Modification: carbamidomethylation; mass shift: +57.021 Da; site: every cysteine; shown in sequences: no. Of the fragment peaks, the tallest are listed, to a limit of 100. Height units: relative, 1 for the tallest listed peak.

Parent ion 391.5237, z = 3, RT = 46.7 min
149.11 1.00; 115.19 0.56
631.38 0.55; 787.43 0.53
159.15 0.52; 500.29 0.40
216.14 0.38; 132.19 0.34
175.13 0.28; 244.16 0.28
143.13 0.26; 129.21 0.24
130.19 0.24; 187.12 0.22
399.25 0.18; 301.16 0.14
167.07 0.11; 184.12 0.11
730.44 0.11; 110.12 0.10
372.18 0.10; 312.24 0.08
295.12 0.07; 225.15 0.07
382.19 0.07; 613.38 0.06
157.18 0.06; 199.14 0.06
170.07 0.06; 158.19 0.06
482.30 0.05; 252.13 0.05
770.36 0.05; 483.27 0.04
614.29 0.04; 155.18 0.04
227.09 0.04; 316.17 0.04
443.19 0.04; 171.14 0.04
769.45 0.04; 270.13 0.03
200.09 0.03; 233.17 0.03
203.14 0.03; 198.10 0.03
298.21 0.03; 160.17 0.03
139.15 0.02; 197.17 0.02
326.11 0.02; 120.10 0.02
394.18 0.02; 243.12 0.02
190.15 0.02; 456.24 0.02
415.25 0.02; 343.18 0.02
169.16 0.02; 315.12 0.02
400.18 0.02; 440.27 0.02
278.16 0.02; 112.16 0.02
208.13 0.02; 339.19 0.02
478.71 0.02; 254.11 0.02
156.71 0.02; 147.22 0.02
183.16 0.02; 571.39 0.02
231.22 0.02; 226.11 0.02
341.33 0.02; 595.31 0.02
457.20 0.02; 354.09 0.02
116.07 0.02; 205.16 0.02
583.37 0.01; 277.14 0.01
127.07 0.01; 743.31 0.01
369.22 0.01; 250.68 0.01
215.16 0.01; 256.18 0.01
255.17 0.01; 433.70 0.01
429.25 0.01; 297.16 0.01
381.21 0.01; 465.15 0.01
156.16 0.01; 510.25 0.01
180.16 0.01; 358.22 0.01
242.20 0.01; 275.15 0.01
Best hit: AAGWGVMTSHR, very strong, 99%
Modifications: none; Molecular formula: C50H77N17O14S; Mass error: -5.4 ppm; Bonds covered: 8 of 10; Precursor neutral mass: 1171.549 Da; Order not shown by the fragments: G3-W4
Fragment matches: 175.13 (y1), 312.24 (y2), 399.25 (y3), 500.29 (y4), 631.38 (y5), 316.17 (y5^2+), 730.44 (y6), 244.16 (y6^3+), 787.43 (y7), 143.13 (b2), 443.19 (b5), 382.19 (y3-NH3), 482.30 (y4-H2O), 769.45 (y7-H2O), 115.19 (a2), 110.12 (imm. H), 159.15 (imm. W), 400.18 (y3 13C)

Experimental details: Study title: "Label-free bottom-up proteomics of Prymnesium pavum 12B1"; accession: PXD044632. Sample species: Prymnesium parvum. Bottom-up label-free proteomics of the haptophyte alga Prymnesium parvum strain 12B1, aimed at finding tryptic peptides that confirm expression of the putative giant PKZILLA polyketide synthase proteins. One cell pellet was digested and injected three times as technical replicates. The sample: strain: 12B1; material: lyophilized cell pellet; extract: tryptic peptides (urea/SDS lysate). Proteolysis was carried out with trypsin. For these measurements the instrument was Orbitrap Fusion and fragmentation was done by HCD. Fragment masses are of low resolution, good to about 0.5 m/z.